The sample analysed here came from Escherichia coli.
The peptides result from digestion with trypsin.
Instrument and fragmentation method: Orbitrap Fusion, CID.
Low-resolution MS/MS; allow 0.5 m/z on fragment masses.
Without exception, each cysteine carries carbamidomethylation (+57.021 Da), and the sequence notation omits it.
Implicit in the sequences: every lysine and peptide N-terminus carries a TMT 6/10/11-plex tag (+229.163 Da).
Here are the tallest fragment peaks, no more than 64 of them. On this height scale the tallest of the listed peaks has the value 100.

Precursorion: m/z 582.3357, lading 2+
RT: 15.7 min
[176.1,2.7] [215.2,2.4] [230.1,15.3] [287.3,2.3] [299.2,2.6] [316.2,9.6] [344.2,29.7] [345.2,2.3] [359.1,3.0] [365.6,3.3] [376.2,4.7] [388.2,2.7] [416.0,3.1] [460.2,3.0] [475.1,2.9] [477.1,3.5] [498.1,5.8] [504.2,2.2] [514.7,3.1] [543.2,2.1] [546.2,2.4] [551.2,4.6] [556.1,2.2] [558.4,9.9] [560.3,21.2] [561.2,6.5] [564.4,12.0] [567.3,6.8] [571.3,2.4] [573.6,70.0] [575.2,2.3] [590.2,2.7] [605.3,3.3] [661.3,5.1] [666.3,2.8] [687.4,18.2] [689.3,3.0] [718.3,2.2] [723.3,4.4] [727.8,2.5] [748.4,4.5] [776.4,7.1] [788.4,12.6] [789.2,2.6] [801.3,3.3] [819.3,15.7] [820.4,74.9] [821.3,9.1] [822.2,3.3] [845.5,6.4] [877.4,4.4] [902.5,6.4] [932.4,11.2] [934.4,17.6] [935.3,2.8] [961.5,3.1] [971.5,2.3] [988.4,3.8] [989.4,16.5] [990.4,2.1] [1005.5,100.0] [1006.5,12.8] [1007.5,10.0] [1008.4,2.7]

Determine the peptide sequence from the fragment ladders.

At charge 2+, a precursor m/z of 582.3357 gives a neutral mass of 1162.657 Da.

y-ion ladder, read starting at the C-terminus, from H2O plus a proton (19.018):
y? 376.2: +357.2 = a mass that would fit K(+229.16)
y? 590.2: +214.0 = maybe D + V, or L/I + T; order not shown
y? 689.3: +99.1 = V
y? 776.4: +87.1 = S
y? 877.4: +101.0 = T
What is left from the last y ion to MH+: 286.3 = G with the terminal +229.16

b series read N-terminus first; origin at a proton (1.007):
b2 388.2: +387.2 = maybe A + S, or G + T, after taking off the terminal +229.16; order not shown
b? 687.4: +299.2 = maybe L/I + W; order not shown
b? 788.4: +101.0 = T
b? 845.5: +57.1 = G
b? 902.5: +57.0 = G
b? 989.4: +86.9 = S
Spacing between the final b ion and MH+ minus water: 156.3 = R

The complement of y 590.2 lies 112.9 from b 687.4: L/I

The peptide assignment is GTSVLTGGSR, for which the calculated mass is 1162.651 Da. Caveat: nothing in these steps tells L from I.

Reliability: secure
Labelled peaks:
* 376.2 = y4
* 590.2 = y6
* 689.3 = y7
* 776.4 = y8
* 877.4 = y9
* 388.2 = b2
* 687.4 = b5
* 788.4 = b6
* 845.5 = b7
* 902.5 = b8
* 989.4 = b9
* 359.1 = y4-NH3
* 460.2 = y5-NH3
* 230.1 = y5-H2O++
* 971.5 = b9-H2O
* 546.2 = a4
* 961.5 = a9
* 573.6 = precursor-H2O++
* 789.2 = b6 isotope
* 990.4 = b9 isotope